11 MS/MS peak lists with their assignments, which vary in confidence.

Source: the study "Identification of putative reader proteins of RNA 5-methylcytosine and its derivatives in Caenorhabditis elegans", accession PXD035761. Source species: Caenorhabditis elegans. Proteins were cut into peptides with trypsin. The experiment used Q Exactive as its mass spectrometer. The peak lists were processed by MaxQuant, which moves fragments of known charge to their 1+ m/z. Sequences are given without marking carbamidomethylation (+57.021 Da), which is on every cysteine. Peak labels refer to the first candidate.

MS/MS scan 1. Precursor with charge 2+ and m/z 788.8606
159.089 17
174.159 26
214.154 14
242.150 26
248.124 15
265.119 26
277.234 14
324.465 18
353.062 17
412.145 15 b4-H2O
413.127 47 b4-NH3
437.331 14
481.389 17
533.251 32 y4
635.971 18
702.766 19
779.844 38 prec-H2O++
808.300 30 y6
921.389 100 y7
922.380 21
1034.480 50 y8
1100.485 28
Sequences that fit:
#1 QDGELLLCDTCPR [90%]
Molecular formula: C63H105N19O24S2; Protein: Protein let-418 (let-418, G5EBZ4)

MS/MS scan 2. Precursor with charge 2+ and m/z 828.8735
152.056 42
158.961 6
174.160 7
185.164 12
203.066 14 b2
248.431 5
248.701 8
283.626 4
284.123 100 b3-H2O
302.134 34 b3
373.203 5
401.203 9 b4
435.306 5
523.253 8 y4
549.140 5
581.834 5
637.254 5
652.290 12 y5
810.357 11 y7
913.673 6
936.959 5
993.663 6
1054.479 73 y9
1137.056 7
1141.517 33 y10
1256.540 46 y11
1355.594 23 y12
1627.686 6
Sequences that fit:
#1 DSVVDSPFSAENFDK [99%]
Molecular formula: C72H105N17O28; Protein: Early ELOngation arrest (eelo-1, Q9BKQ7)

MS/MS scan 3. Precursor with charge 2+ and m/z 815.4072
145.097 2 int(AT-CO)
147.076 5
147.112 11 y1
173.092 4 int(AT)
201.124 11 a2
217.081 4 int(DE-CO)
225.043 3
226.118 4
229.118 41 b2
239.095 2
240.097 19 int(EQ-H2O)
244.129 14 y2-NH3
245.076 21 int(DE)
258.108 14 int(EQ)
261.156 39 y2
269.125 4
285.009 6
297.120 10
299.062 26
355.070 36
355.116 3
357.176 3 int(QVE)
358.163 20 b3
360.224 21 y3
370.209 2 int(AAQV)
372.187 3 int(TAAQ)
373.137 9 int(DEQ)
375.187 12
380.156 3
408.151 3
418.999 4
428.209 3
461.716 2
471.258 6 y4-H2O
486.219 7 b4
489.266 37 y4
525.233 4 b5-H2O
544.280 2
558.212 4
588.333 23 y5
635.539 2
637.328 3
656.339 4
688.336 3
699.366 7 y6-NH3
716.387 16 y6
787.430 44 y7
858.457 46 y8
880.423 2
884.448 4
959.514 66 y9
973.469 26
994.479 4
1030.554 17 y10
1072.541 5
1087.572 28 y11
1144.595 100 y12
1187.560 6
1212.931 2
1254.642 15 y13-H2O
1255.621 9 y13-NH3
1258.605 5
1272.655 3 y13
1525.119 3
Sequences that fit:
#1 LDEQGGATAAQVEVNK [99%]
Molecular formula: C67H112N20O27; Protein: Myosin-4 (unc-54, P02566)

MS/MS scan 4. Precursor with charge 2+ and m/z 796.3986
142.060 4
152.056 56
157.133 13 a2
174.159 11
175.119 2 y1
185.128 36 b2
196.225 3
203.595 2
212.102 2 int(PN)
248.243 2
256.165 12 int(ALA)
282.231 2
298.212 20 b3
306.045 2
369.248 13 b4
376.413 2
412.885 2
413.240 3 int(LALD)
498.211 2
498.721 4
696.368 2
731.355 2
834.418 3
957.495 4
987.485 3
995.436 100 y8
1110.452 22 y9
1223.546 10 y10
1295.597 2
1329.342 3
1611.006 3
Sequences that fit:
#1 IALALDPNQCSSFR [90%]
Molecular formula: C68H110N20O22S; Protein: Endo/exonuclease/phosphatase domain-containing protein (CELE_T08B6.4, O44527)

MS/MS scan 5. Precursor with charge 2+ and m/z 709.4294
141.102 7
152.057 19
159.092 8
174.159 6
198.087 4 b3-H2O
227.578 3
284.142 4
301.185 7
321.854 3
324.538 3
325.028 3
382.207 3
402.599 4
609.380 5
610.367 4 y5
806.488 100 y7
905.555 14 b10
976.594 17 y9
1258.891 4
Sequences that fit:
#1 GTGLLAVPVPIQPR [90%]
Molecular formula: C65H112N18O17; Protein: FAD-dependent oxidoreductase domain-containing protein 1 (CELE_M04B2.4, Q21504)

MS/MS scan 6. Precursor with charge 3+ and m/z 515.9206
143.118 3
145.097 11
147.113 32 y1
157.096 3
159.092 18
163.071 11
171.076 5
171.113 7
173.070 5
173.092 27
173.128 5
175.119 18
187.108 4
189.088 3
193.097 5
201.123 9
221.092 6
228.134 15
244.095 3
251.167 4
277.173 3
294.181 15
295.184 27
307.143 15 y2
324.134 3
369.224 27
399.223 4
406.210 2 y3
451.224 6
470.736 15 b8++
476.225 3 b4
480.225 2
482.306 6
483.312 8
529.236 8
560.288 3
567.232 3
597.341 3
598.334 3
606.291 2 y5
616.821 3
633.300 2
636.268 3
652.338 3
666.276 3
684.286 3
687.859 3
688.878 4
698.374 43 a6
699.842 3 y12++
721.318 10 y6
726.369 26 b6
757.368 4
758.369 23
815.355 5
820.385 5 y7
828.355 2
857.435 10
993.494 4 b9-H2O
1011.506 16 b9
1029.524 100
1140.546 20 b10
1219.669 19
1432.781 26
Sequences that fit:
#1 FGDRIHVDAEVCK [99%]
Molecular formula: C66H104N20O21S; Protein: DNA repair protein brc-2 (brc-2, G5EG86)

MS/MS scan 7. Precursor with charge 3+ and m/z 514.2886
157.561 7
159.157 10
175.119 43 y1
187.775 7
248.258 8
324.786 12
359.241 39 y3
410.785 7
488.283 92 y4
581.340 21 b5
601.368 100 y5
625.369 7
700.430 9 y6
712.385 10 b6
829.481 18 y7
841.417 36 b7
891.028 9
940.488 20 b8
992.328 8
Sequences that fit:
#1 KPNQLMEVLELAR [99%]
Molecular formula: C67H117N19O20S; Protein: Inositol hexakisphosphate and diphosphoinositol-pentakisphosphate kinase (F46F11.1, P91309)

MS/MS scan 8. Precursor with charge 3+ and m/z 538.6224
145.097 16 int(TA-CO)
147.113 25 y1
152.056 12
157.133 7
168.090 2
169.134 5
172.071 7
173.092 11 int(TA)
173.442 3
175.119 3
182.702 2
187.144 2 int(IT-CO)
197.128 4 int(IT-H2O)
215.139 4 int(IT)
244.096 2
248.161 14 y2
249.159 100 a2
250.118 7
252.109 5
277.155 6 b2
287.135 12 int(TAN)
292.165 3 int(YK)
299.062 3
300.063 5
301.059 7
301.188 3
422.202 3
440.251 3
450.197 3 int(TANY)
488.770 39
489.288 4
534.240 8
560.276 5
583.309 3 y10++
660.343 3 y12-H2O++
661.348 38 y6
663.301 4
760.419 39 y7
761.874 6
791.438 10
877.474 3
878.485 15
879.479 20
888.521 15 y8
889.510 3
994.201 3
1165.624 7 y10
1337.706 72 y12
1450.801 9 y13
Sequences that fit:
#1 YITANYKVGDQLTK [99%]
Molecular formula: C73H116N18O23; Protein: Histone H1.2 (hil-2, P15796)

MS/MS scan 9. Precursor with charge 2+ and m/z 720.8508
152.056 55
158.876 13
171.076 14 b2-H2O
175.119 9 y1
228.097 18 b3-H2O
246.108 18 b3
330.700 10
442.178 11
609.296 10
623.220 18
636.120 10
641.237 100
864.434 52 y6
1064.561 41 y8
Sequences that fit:
#1 TSGMSIFENWLR [90%]
Molecular formula: C64H97N17O19S; Protein: P-granule-associated protein deps-1 (deps-1, Q9N303)

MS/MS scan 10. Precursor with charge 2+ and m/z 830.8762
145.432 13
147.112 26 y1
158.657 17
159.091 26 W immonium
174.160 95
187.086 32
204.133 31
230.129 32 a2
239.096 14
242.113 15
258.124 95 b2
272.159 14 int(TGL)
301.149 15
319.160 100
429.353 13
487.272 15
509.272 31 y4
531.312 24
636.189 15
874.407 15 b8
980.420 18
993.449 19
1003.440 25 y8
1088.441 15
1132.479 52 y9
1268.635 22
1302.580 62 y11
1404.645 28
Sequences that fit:
#1 AWTGLEESYDAYQK [99%]
Molecular formula: C75H105N17O26; Protein: Nuclear pore complex protein Nup98-Nup96 (npp-10, G5EEH9)

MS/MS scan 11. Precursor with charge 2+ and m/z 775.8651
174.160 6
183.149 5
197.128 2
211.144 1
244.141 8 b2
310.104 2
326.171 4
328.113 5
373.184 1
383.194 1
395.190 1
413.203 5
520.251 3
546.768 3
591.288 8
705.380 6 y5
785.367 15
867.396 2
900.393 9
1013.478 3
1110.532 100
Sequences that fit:
#1 RSSSSPEDICREK [60%]